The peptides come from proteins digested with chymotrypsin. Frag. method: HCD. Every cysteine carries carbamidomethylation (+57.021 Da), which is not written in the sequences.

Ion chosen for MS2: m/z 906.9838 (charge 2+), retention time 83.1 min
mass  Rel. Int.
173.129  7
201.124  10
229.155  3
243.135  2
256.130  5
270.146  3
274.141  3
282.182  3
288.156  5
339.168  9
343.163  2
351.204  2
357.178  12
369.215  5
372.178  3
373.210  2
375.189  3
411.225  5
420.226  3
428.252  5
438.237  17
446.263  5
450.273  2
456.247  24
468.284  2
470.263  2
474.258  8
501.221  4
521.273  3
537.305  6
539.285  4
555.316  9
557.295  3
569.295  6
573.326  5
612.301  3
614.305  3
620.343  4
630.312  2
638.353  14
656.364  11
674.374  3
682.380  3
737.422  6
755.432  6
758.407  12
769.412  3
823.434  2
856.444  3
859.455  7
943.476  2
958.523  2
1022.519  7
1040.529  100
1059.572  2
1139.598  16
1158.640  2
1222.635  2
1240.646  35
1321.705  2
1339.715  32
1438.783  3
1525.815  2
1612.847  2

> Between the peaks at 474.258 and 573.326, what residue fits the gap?
The distance between the peaks is 99.068, which fits the residue mass of valine (V), 99.068.

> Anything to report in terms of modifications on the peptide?
No modification to report.

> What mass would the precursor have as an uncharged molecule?
The calculation (m/z − 1.00728) × 2 returns 1811.953 Da.

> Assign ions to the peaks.
* 173.129 = a2
* 201.124 = b2
* 256.130 = int. SSV-18
* 270.146 = b3-18
* 274.141 = int. SSV
* 288.156 = b3
* 357.178 = b4-18
* 373.210 = int. SSVV
* 375.189 = b4
* 411.225 = y3
* 446.263 = a5
* 456.247 = b5-18
* 474.258 = b5
* 555.316 = b6-18
* 569.295 = y5
* 573.326 = b6
* 656.364 = b7-18
* 674.374 = b7
* 682.380 = y6
* 755.432 = b8-18
* 769.412 = y7
* 856.444 = y8
* 943.476 = y9
* 1022.519 = y10-18
* 1040.529 = y10
* 1139.598 = y11
* 1222.635 = y12-18
* 1240.646 = y12
* 1321.705 = y13-18
* 1339.715 = y13
* 1438.783 = y14
* 1525.815 = y15
* 1612.847 = y16

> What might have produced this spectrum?
SLSSVVTVPSSSLGTKTY, 99%